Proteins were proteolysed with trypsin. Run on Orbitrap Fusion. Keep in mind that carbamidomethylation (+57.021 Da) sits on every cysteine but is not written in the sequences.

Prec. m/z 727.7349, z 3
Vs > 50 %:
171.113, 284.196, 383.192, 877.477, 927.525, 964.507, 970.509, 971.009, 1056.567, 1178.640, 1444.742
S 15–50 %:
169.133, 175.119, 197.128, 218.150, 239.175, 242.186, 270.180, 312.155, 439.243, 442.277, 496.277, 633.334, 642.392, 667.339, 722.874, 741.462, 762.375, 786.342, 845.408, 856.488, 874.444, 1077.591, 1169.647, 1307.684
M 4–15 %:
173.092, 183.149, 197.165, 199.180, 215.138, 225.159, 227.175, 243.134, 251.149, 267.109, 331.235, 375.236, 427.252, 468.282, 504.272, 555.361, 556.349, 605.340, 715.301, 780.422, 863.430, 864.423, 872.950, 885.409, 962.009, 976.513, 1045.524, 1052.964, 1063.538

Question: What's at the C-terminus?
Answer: Residue: arginine (R).

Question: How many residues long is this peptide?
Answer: Length: 19 residues.

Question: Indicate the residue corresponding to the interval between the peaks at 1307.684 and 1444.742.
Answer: The spacing of 137.058 matches histidine (H), whose residue mass is 137.059.

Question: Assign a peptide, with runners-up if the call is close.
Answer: LKPVDAIHETLSPIYETVR
Estimated probability: 0.99

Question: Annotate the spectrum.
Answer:
- 175.119: y1
- 225.159: b2-NH3
- 242.186: b2
- 312.155: PVD internal
- 375.236: y3
- 383.192: PVDA internal
- 439.243: y7(2+)
- 496.277: PVDAI internal
- 504.272: y4
- 633.334: PVDAIH internal
- 667.339: y5
- 722.874: y12(2+)
- 780.422: y6
- 877.477: y7
- 964.507: y8
- 970.509: y17(2+)
- 971.009: y17(2+) iso1
- 1077.591: y9
- 1178.640: y10
- 1307.684: y11
- 1444.742: y12